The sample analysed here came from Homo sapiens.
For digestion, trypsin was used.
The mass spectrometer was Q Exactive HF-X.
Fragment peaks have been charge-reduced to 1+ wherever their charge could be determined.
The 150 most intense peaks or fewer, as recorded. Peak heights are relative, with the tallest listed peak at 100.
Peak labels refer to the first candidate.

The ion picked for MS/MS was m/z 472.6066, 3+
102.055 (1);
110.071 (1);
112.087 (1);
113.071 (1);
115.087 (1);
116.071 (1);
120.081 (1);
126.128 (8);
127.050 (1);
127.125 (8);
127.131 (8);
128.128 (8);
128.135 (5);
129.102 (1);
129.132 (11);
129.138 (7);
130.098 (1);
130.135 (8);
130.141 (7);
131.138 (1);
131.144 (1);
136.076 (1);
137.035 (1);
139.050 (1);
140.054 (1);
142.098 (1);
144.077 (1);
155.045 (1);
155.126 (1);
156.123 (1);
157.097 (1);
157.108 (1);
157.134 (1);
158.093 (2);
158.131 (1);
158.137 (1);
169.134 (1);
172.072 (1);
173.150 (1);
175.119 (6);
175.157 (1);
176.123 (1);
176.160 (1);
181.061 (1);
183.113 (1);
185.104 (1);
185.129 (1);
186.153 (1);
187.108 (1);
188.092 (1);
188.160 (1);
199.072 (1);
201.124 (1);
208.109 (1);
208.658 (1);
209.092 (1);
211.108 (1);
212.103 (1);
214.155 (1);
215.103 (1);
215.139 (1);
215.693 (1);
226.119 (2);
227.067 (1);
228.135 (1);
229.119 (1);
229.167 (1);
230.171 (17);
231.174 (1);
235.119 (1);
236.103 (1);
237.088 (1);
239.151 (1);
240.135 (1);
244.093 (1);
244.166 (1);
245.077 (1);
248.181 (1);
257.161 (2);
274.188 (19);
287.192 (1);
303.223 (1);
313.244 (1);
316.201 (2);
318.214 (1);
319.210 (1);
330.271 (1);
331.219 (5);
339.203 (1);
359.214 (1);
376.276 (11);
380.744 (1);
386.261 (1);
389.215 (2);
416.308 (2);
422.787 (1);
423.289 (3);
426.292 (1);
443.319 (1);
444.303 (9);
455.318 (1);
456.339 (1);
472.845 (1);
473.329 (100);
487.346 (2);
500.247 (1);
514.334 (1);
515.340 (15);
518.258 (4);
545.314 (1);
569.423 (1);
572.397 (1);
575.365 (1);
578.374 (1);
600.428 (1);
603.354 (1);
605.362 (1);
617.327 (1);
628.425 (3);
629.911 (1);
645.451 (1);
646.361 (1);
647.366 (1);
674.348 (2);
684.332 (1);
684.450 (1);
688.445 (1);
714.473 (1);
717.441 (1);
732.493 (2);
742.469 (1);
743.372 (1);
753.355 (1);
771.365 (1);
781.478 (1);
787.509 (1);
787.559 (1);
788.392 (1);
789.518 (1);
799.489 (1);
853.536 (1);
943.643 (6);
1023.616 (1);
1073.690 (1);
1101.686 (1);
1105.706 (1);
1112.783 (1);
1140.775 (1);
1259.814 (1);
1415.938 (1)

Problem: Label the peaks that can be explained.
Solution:
y1+: 175.119
y2+: 274.188
y3+: 389.215
y4+: 518.258
y5+: 617.327
y6+: 674.348
y7+: 788.392
b1+: 331.219
b2+: 444.303
b3+: 515.340
b4+: 628.425
b5+: 742.469
b6+: 799.489
y1-H2O+: 157.108
y1-NH3+: 158.093
y2-NH3+: 257.161
y4-H2O+: 500.247
y7-NH3+: 771.365
b2-H2O+: 426.292
b6-H2O+: 781.478
a1+: 303.223
a2+: 416.308
a3+: 487.346
a4+: 600.428
a5+: 714.473
GV-CO internal: 129.102
NG-CO internal: 144.077
GV internal: 157.097
IA-CO internal: 157.134
NG internal: 172.072
IA internal: 185.129
DV-CO internal: 187.108
VE-CO internal: 201.124
VE-H2O internal: 211.108
DV internal: 215.103
ED-H2O internal: 227.067
LN internal: 228.135
VE internal: 229.119
ED internal: 245.077
Imm-E: 102.055
Imm-R-NH3: 112.087
tag ion: 230.171
reporter: 126.128
reporter: 127.125
reporter: 127.131
reporter: 128.128
reporter: 128.135
reporter: 129.132
reporter: 129.138
reporter: 130.135
reporter: 130.141
reporter: 131.138
reporter: 131.144
y1+ isotope: 176.123
tag ion isotope: 231.174

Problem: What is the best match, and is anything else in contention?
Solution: [+229.1629]-TIALNGVEDVR (0.99)

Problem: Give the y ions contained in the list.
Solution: y1, y2, y3, y4, y5, y6 and y7.

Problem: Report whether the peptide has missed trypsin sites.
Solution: None.